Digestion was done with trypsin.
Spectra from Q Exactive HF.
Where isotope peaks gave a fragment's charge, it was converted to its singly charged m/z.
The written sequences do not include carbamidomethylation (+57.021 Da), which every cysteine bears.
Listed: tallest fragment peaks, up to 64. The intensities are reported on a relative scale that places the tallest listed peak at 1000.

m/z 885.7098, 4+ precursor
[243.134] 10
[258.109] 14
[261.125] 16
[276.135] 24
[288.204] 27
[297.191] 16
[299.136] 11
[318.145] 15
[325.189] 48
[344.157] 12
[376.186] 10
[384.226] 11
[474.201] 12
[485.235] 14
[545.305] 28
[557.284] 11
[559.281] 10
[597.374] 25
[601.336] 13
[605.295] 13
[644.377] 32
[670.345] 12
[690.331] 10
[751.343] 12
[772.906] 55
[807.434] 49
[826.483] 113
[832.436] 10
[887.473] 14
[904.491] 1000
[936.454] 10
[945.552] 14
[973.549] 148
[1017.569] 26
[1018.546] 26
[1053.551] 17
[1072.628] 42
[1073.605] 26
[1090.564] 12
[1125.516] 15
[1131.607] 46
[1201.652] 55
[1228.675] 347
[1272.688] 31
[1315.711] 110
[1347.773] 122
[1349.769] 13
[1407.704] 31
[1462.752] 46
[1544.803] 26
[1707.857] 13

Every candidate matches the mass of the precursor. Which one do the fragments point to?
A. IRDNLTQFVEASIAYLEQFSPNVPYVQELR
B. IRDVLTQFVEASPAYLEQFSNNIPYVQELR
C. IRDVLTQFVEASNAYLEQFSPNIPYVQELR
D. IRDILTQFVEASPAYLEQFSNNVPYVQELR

Option C. Count the b and y ions that match: 5 for A, 14 for B, 20 for C and 5 for D.

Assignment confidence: very strong
Peak identities: {"y2": 288.204, "y4": 545.305, "y5": 644.377, "y6": 807.434, "y7": 904.491, "y8": 1017.569, "y9": 1131.607, "y10": 1228.675, "y11": 1315.711, "y12": 1462.752, "b5": 597.374, "b7": 826.483, "b8": 973.549, "b9": 1072.628, "b10": 1201.652, "b10++": 601.336, "b11": 1272.688, "b14": 1544.803, "b14++": 772.906, "b15": 1707.857, "y7-NH3": 887.473, "a8": 945.552, "internal-LE": 243.134, "internal-EQ": 258.109, "internal-PY": 261.125, "internal-QF": 276.135, "internal-SPN": 299.136, "internal-PNI": 325.189, "internal-ASNA": 344.157, "internal-FVE": 376.186}